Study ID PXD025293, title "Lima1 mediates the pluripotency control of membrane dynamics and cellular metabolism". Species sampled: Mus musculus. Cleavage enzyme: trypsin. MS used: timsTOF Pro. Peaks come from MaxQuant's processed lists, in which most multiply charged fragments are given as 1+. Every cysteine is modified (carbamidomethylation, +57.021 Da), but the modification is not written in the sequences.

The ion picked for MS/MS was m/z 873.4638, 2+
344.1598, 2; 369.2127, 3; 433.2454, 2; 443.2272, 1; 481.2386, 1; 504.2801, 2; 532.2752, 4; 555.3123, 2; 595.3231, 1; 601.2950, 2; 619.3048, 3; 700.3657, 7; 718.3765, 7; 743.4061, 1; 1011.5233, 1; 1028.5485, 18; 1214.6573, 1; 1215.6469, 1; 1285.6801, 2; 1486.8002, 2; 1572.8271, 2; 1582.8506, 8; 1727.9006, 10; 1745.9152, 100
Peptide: YPTVASVPHSIINGYK 90%
Modifications: none; Theoretical neutral mass: 1744.9148 Da; Error: -1.0 ppm; Share of listed intensity explained: 91%; Bond coverage: 7 of 15; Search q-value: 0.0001; Species: Mus musculus; Specificity: one end was not made by the enzyme; Residues the ladder does not order: T3-V4, P8-I12, N13-K16
Fragment annotation: 344.16 -> b3-H2O; 369.21 -> internal-PTVA; 443.23 -> b4-H2O; 481.24 -> y4; 504.28 -> a5; 532.28 -> b5; 555.31 -> y10-H2O++; 601.30 -> b6-H2O; 619.30 -> b6; 700.37 -> b7-H2O; 718.38 -> b7; 743.41 -> y14++; 1011.52 -> y9-NH3; 1028.55 -> y9; 1214.66 -> y11; 1285.68 -> y12; 1582.85 -> y15; 1745.92 -> parent